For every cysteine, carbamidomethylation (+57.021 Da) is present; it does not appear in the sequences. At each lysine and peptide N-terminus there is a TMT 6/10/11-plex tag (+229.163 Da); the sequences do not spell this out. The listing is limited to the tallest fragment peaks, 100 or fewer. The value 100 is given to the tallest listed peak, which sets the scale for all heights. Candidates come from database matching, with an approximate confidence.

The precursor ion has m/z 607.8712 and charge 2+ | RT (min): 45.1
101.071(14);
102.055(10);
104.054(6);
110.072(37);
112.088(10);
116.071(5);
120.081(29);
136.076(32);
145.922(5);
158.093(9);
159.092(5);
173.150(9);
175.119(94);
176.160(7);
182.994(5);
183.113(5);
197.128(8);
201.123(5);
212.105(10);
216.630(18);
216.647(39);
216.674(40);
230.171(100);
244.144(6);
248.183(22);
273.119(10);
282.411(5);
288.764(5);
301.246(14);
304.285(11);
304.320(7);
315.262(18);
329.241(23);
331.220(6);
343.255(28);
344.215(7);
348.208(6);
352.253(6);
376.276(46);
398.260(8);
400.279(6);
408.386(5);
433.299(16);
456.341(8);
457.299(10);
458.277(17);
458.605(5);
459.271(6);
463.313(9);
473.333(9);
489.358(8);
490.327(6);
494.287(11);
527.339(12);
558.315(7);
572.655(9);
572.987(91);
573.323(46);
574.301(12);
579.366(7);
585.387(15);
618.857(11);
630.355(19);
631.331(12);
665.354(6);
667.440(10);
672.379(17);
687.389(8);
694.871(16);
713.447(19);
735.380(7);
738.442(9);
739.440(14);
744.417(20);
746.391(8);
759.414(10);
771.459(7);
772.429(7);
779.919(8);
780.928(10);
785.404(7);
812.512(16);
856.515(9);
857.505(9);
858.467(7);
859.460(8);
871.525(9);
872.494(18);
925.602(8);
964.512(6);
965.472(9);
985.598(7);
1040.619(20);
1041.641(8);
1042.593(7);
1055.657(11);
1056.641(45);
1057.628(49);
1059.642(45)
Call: IIEQVLDR 0.99
Chemical formula: C51[13C]4H96N13[15N]O16 | Calculated mass: 1213.7233 Da | Precursor mass error: +3.7 ppm | Cleavages seen: 7 of 7 | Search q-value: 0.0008 | Observed mass: 1213.728 Da
Identified fragments:
101.071 → immonium Q
102.055 → immonium E
112.088 → immonium R-NH3
158.093 → y1-NH3
175.119 → y1
230.171 → cleaved tag
273.119 → y2-NH3
315.262 → a1
343.255 → b1
456.341 → b2
585.387 → b3
630.355 → y5
713.447 → b4
759.414 → y6
812.512 → b5
872.494 → y7
925.602 → b6
1040.619 → b7

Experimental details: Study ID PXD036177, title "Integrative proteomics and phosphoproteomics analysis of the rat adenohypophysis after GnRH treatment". Sample origin: Rattus norvegicus. Conditions of this sample: material: adenohypophysis; multiplexed conditions: negative control and GnRH (gonadorelin) treated. Proteins were subjected to digestion with trypsin. Instrument and fragmentation method: Q Exactive HF, HCD.